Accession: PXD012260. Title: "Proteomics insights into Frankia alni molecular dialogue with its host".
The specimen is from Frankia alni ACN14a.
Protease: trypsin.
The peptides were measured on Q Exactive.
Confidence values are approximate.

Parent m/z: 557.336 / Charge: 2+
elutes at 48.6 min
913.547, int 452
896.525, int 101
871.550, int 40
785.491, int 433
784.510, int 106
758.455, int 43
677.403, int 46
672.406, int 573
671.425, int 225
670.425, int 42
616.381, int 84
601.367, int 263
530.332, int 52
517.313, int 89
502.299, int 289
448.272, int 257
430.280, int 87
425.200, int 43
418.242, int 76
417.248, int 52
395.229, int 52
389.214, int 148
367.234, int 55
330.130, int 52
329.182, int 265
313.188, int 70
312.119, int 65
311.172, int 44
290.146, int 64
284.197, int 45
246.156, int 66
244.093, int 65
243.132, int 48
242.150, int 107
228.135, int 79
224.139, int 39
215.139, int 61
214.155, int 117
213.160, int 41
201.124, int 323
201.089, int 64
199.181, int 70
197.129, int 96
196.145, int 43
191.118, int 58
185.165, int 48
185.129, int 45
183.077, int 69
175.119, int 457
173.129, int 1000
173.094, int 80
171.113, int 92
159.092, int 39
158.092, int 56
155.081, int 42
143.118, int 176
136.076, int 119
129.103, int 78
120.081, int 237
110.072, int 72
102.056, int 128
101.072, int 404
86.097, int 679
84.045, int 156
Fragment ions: {"175.119": "y1", "290.146": "y2", "389.214": "y3", "502.299": "y4", "601.367": "y5", "672.406": "y6", "785.491": "y7", "913.547": "y8", "201.124": "b2", "329.182": "b3", "158.092": "y1-NH3", "896.525": "y8-NH3", "448.272": "y8-H2O(2+)", "311.172": "b3-H2O", "173.129": "a2", "143.118": "AV-CO internal", "171.113": "AV internal", "185.129": "LA internal", "185.165": "VL-CO internal", "213.160": "VL internal", "214.155": "QL-CO internal", "228.135": "VQ internal", "242.150": "QL internal", "284.197": "LAV internal", "313.188": "QLA internal", "84.045": "Q-NH3 immonium", "86.097": "L/I immonium", "101.072": "Q immonium"}
First choice: TVQLAVLVDR
Confidence: 99%
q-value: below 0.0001 | Organism: Frankia alni | Precursor neutral mass: 1112.657 Da | Residues the ladder does not order: T1-V2